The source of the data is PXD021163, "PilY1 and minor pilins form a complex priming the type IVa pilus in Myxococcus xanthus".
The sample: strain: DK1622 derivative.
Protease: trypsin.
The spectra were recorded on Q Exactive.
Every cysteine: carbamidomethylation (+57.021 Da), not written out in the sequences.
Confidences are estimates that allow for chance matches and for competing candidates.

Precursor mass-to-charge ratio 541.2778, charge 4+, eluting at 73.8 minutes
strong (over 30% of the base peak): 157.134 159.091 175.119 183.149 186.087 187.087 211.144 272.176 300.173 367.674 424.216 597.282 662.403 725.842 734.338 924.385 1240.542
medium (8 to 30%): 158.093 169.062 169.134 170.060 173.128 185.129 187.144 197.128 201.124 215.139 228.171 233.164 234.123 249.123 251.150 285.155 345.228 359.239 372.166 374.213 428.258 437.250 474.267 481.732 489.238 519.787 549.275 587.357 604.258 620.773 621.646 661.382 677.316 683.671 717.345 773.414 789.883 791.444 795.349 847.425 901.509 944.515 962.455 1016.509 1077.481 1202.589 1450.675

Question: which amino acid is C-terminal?
Residue: arginine (R).

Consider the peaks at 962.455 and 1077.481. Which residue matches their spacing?
The interval measures 115.026 and matches aspartate (D), residue mass 115.027.

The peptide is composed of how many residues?
The peptide has 17 residues.

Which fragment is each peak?
y1 at 175.119, y3 at 437.250, y4 at 597.282, y5 at 734.338, y5(2+) at 367.674, y6 at 847.425, y6(2+) at 424.216, y7 at 962.455, y7(2+) at 481.732, y8 at 1077.481, y9 at 1240.542, y9(2+) at 620.773, y10(2+) at 677.316, y11 at 1450.675, y11(2+) at 725.842, y12(2+) at 789.883, y15(3+) at 621.646, y16(3+) at 683.671, b2 at 300.173, y1-17 at 158.093, a2 at 272.176, PL-28 internal at 183.149, GQ internal at 186.087, PL internal at 211.144, VK internal at 228.171, LH internal at 251.150, GQV internal at 285.155, WGQ internal at 372.166, PLYD internal at 489.238, PLYDD internal at 604.258, PLYDDL internal at 717.345, imm W at 159.091

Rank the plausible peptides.
#1 LWGQVKPLYDDLHCYVR	near certain
Another precursor seems to contribute: RYQTMDELLEGLR, charge 3, m/z 541.94; its peaks: y3 at 345.228, y4 at 474.267, b4 at 549.275, b6 at 795.349, b7 at 924.385